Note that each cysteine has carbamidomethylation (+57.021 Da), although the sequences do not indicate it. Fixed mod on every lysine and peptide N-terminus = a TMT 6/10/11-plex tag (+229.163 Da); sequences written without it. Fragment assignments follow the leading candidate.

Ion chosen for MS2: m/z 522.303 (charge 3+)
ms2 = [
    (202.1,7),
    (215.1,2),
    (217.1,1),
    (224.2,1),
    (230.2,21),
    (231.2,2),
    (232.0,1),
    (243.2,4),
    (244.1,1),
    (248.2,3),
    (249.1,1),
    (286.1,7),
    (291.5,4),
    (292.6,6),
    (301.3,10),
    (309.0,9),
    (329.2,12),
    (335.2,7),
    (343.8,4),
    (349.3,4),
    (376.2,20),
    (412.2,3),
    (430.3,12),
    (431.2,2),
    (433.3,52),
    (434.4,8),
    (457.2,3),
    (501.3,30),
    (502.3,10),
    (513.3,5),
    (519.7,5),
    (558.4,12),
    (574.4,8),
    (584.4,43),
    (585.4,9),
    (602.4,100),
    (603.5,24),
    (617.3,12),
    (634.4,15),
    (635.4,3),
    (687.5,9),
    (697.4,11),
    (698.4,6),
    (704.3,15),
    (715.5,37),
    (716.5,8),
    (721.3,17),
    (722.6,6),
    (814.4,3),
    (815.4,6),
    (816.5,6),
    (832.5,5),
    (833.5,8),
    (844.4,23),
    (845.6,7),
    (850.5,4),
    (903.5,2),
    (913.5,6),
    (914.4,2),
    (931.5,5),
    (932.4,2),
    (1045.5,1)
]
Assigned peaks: y1+ +K = 376.2; y2+ +G = 433.3; y4+ +NS = 634.4; y5+ +S = 721.3; y6+ +E = 850.5; b1+ +V = 329.2; b2+ +T = 430.3; b3+ +A = 501.3; b4+ +T = 602.4; b5+ +I = 715.5; b6+ +E = 844.4; b7+ +S = 931.5; b8+ +N = 1045.5; y4-NH3+ = 617.3; y6-H2O+ = 832.5; b2-H2O+ = 412.2; b4-H2O+ = 584.4; b5-H2O+ = 697.4; b5-H2O++ = 349.3; b7-H2O+ = 913.5; a1+ = 301.3; a5+ = 687.5; b2+ isotope = 431.2; y2+ isotope = 434.4; b4-H2O+ isotope = 585.4; b4+ isotope = 603.5; y4+ isotope = 635.4; b5-H2O+ isotope = 698.4; b5+ isotope = 716.5; b6+ isotope = 845.6; b7-H2O+ isotope = 914.4; b7+ isotope = 932.4
Rank 1: VTATIESNSGK, probability 99%
Modifications: only the fixed ones
Elemental formula: C61[13C]8H119N15[15N]2O23
Share of listed intensity explained: 75%
Bond coverage: 10 of 10
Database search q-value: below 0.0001
Observed mass: 1563.887 Da

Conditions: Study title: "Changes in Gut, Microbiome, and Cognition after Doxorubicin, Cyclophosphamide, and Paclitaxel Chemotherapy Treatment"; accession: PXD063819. Sample from Mus musculus. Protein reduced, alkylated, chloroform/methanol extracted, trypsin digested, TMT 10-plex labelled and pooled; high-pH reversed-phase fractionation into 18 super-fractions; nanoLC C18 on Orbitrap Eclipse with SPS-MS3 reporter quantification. Proteins were digested with trypsin. MS used: Orbitrap Eclipse. MS2 resolution: low (0.5 m/z tolerance).